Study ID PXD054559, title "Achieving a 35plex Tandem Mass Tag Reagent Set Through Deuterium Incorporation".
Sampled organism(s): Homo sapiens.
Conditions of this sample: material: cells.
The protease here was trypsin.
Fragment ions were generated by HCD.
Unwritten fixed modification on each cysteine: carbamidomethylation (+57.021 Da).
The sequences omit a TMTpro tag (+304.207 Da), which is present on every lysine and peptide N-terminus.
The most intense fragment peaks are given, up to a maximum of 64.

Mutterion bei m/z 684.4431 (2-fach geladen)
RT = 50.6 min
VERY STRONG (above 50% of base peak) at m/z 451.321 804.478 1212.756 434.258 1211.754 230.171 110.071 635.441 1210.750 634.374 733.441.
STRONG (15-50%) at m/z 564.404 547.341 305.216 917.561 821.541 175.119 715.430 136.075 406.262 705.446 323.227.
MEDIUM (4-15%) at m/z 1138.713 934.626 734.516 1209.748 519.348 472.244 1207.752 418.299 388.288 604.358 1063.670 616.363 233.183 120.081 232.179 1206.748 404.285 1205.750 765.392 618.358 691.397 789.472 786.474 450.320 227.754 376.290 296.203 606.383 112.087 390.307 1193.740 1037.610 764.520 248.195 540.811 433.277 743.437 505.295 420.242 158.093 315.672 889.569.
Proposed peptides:
- EISVAIK | 0.99
Modified residues: only the fixed ones
Chemical formula: C50[13C]14H112N10[15N]4O17
Monoisotopic mass: 1366.8681 Da
Share of listed intensity explained: 53%
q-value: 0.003
Protein's organism: Homo sapiens
Measured neutral mass: 1366.872 Da
Order not shown by the fragments: none
Interpreted peaks:
cleaved tag: 305.22
a1: 406.26
b1: 434.26
y1: 451.32
a2: 519.35
b2: 547.34
y2: 564.40
a3: 606.38
b3-H2O: 616.36
b3: 634.37
y3: 635.44
a4: 705.45
b4-H2O: 715.43
b4: 733.44
y4: 734.52
b5-H2O: 786.47
b5: 804.48
y5: 821.54
a6: 889.57
b6: 917.56
y6: 934.63